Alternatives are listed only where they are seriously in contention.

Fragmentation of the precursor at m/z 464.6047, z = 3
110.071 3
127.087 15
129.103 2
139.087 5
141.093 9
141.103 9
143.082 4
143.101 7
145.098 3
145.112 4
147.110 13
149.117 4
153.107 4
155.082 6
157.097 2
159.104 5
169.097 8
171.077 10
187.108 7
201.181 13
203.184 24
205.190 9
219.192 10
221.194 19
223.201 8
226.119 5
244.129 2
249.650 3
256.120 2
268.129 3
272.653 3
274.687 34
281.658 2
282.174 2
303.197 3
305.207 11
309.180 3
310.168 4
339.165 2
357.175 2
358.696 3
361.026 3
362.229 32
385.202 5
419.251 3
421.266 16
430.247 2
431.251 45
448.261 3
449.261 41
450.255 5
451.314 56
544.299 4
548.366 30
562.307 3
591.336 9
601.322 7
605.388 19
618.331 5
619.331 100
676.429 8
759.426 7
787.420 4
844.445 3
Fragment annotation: y1 at 451.314, y2 at 548.366, y2 2+ at 274.687, y3 at 605.388, y3 2+ at 303.197, y4 at 676.429, b1 at 362.229, b2 at 449.261, b3 at 562.307, b4 at 619.331, b6 at 787.420, b7 at 844.445, b2-H2O at 431.251, b3-H2O at 544.299, b4-H2O at 601.322, a2 at 421.266, a4 at 591.336, a6 at 759.426, internal GP-CO at 127.087, internal PA-CO at 141.103, internal P[+15.9949]G-CO at 143.082, internal GP at 155.082, internal PA at 169.097, internal P[+15.9949]G at 171.077, internal GPA at 226.119, internal P[+15.9949]GP at 268.129, internal P[+15.9949]GPA at 339.165, tag ion at 305.207
Best match: [+304.2054]-GSP[+15.9949]GPAGPK[+304.2054]
Probability: 90%
Formula: C47[13C]14H102N16[15N]2O18
Monoisotopic mass: 1390.8030 Da
Precursor mass error: -7.7 ppm
Share of listed intensity explained: 71%
Bond coverage: 8 of 8
Species: Sus scrofa

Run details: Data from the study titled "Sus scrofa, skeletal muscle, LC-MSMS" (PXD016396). Species sampled: Sus scrofa domesticus. Experimental condition: run type: fraction series; strain: Duroc x Landrace x Large White crossbred; material: longissimus dorsi skeletal muscle; multiplexed diets: control (1.31% lysine), lysine deficiency (0.83% lysine), lysine rescue, pooled reference; fraction: 10. The protein sample was treated with trypsin for digestion. Mass spectrometer Orbitrap Fusion, fragmentation HCD.